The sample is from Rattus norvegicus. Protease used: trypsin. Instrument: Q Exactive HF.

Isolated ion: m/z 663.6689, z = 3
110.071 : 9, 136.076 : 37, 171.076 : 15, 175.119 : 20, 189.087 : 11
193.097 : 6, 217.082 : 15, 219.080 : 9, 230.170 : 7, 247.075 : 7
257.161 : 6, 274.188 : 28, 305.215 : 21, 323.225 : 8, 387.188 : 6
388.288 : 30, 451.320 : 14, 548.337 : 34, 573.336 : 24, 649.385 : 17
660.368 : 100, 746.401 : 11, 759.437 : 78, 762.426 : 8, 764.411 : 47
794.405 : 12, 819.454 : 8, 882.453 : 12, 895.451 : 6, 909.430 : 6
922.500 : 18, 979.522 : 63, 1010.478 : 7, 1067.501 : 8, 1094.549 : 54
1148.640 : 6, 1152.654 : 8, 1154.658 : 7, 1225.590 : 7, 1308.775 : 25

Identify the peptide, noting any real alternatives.
  TDK[TMTpro]DMDGYVSGLEVR | very high

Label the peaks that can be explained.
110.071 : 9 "unknown", 136.076 : 37 "Y immonium", 171.076 : 15 "unknown", 175.119 : 20 "y1", 189.087 : 11 "a2"
193.097 : 6 "unknown", 217.082 : 15 "b2", 219.080 : 9 "int. DM-CO", 230.170 : 7 "unknown", 247.075 : 7 "int. DM"
257.161 : 6 "y2-NH3", 274.188 : 28 "y2", 305.215 : 21 "whole tag", 323.225 : 8 "unknown", 387.188 : 6 "int. SGLE"
388.288 : 30 "unknown", 451.320 : 14 "unknown", 548.337 : 34 "int. DK[TMTpro]", 573.336 : 24 "y5", 649.385 : 17 "b3"
660.368 : 100 "y6", 746.401 : 11 "b4-H2O", 759.437 : 78 "y7", 762.426 : 8 "unknown", 764.411 : 47 "b4"
794.405 : 12 "int. DK[TMTpro]DM", 819.454 : 8 "unknown", 882.453 : 12 "unknown", 895.451 : 6 "b5", 909.430 : 6 "unknown"
922.500 : 18 "y8", 979.522 : 63 "y9", 1010.478 : 7 "b6", 1067.501 : 8 "b7", 1094.549 : 54 "y10"
1148.640 : 6 "unknown", 1152.654 : 8 "unknown", 1154.658 : 7 "unknown", 1225.590 : 7 "y11", 1308.775 : 25 "unknown"

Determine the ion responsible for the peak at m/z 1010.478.
m/z 1010.478 represents b6, namely the first 6 residues (TDKDMD), charge 1+.

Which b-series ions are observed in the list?
b2, b3, b4, b5, b6 and b7.